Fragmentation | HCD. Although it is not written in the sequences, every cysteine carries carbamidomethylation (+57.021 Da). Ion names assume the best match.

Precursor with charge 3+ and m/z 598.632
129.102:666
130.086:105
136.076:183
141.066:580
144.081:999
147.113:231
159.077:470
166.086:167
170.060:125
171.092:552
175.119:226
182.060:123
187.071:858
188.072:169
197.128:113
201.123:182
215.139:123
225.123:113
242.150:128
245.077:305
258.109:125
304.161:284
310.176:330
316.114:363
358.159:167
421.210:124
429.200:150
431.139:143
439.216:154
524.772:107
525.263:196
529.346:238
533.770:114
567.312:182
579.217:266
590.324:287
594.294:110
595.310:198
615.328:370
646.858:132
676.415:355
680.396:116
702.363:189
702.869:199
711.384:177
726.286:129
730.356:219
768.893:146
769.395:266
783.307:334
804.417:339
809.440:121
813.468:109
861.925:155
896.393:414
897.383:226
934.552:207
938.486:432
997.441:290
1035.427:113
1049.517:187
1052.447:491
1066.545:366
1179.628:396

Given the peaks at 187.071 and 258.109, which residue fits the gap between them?
Gap 71.038: alanine (A), residue mass 71.037.

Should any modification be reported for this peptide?
No modifications to list.

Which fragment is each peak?
147.11 (y1), 310.18 (y2), 439.22 (y3), 567.31 (y4), 680.40 (y5), 809.44 (y6), 938.49 (y7), 1066.55 (y8), 533.77 (y8^2), 1179.63 (y9), 590.32 (y9^2), 646.86 (y10^2), 711.38 (y11^2), 768.89 (y12^2), 804.42 (y13^2), 861.93 (y14^2), 187.07 (b2), 258.11 (b3), 129.10 (y1-18), 130.09 (y1-17), 421.21 (y3-18), 1049.52 (y8-17), 524.77 (y8-18^2), 525.26 (y8-17^2), 702.87 (y11-17^2), 159.08 (a2), 316.11 (int. ADE), 358.16 (int. DEI), 429.20 (int. ADEI), 431.14 (int. DADE), 136.08 (immonium Y), 769.40 (y12^2+i)

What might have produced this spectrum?
ADADEILQEEIKEYK
Conf.: 99%

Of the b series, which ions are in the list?
b2 and b3.

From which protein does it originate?
E3 ubiquitin-protein ligase BRE1B (RNF40, O75150), residues 929 to 943.